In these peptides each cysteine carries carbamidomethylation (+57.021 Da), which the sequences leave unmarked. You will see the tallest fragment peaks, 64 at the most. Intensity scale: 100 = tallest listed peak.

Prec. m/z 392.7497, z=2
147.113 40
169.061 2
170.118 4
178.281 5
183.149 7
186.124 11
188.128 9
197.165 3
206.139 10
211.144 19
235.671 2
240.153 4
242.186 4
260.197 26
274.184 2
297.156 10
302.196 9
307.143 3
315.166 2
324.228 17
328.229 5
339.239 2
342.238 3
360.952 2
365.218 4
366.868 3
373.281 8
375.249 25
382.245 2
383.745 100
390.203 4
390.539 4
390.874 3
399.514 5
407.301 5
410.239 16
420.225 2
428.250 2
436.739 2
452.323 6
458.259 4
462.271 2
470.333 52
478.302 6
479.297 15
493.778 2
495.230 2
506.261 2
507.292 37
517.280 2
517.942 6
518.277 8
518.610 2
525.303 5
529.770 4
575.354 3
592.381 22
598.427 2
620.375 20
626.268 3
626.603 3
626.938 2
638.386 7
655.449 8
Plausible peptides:
1. EGKPLLK, high, 90%
Mods: none | Precursor mass error: -0.8 ppm | Explained intensity: 64% | Bonds covered: 6 of 6 | Observed mass: 783.485 Da
What each peak is:
147.113 40 y1
169.061 2 b2-18
170.118 4 n/a
178.281 5 n/a
183.149 7 internal-PL-28
186.124 11 internal-GK
188.128 9 n/a
197.165 3 n/a
206.139 10 n/a
211.144 19 internal-PL
235.671 2 y4^2
240.153 4 n/a
242.186 4 y2-18
260.197 26 y2
274.184 2 n/a
297.156 10 b3-18
302.196 9 n/a
307.143 3 n/a
315.166 2 b3
324.228 17 internal-PLL
328.229 5 y6^2
339.239 2 internal-KPL
342.238 3 n/a
360.952 2 n/a
365.218 4 n/a
366.868 3 n/a
373.281 8 y3
375.249 25 n/a
382.245 2 n/a
383.745 100 precursor-18^2
390.203 4 n/a
390.539 4 n/a
390.874 3 n/a
399.514 5 n/a
407.301 5 n/a
410.239 16 n/a
420.225 2 n/a
428.250 2 n/a
436.739 2 n/a
452.323 6 y4-18
458.259 4 n/a
462.271 2 n/a
470.333 52 y4
478.302 6 n/a
479.297 15 n/a
493.778 2 n/a
495.230 2 n/a
506.261 2 n/a
507.292 37 b5-18
517.280 2 n/a
517.942 6 n/a
518.277 8 n/a
518.610 2 n/a
525.303 5 b5
529.770 4 n/a
575.354 3 n/a
592.381 22 n/a
598.427 2 y5
620.375 20 b6-18
626.268 3 n/a
626.603 3 n/a
626.938 2 n/a
638.386 7 b6
655.449 8 y6

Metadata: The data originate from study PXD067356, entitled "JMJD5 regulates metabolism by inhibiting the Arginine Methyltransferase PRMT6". Organisms in this study: Homo sapiens and Mus musculus. Conditions of this sample: genotype: JMJD5 catalytically dead mutant. Cleavage enzyme: trypsin. Peptides were fragmented with HCD and the spectra were recorded on Orbitrap Fusion Lumos.